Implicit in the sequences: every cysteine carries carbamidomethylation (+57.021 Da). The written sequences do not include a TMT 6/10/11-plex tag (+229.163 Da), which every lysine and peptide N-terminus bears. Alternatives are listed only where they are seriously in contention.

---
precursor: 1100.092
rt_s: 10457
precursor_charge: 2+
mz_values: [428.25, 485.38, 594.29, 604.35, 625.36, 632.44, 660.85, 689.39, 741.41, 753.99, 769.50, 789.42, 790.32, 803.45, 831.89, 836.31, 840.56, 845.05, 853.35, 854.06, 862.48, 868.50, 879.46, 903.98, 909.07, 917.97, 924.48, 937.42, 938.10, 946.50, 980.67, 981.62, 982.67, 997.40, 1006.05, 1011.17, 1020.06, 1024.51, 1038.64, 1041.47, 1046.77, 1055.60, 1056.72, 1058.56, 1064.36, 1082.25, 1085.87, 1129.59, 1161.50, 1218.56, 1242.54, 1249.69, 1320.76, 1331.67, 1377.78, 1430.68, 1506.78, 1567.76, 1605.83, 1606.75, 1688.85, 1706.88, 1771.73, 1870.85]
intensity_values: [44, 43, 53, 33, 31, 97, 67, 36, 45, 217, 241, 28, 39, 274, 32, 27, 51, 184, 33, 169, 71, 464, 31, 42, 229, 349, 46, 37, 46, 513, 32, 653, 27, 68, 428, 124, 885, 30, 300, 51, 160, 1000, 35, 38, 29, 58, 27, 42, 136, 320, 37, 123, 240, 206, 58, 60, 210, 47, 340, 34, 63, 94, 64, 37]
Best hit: VVGFHVLGPNAGEVTQGFAA
How sure: 0.99
Modifications: only the fixed ones | Theoretical neutral mass: 2198.1687 Da | Intensity explained: 88% | Bond coverage: 19 of 19 | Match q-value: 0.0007 | Source protein: Thioredoxin reductase 1, cytoplasmic (TXNRD1, Q16881) | Position in protein: 585-604 | Cleavage: one end was not made by the enzyme | Order not shown by the fragments: none
Marked peaks: b2 428.25 | b3 485.38 | y6 594.29 | a4 604.35 | b10++ 625.36 | b4 632.44 | b11++ 660.85 | b12++ 689.39 | a5 741.41 | b13++ 753.99 | b5 769.50 | b14++ 803.45 | a6 840.56 | b15-H2O++ 845.05 | b15++ 854.06 | y9-NH3 862.48 | b6 868.50 | y9 879.46 | b16-H2O++ 909.07 | b16++ 917.97 | b17++ 946.50 | b7 981.62 | b7 13C 982.67 | b18-H2O++ 1011.17 | b18++ 1020.06 | b8 1038.64 | b19-H2O++ 1046.77 | b19++ 1055.60 | y11 1064.36 | y12 1161.50 | y13 1218.56 | b10 1249.69 | b11 1320.76 | y14 1331.67 | b12 1377.78 | y15 1430.68 | b13 1506.78 | y16 1567.76 | b14 1605.83 | b14 13C 1606.75 | b15-H2O 1688.85 | b15 1706.88 | y18 1771.73 | y19 1870.85

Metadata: This sample is of Homo sapiens origin. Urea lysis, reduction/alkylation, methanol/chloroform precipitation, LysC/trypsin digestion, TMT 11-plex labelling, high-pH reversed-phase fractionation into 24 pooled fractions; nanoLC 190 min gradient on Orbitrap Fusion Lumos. Conditions of this sample: run type: fraction series; strain: Jurkat; material: cells; health: T-cell acute lymphoblastic leukemia cell line; time: 4 hours; tmt channels: vehicle (DMSO) x3, ALV1 1 µM, ALV2 1 µM; fraction: 6. The proteins had been digested by trypsin. Acquisition details: instrument Orbitrap Fusion Lumos, fragmentation CID. Fragment tolerance: 0.5 m/z.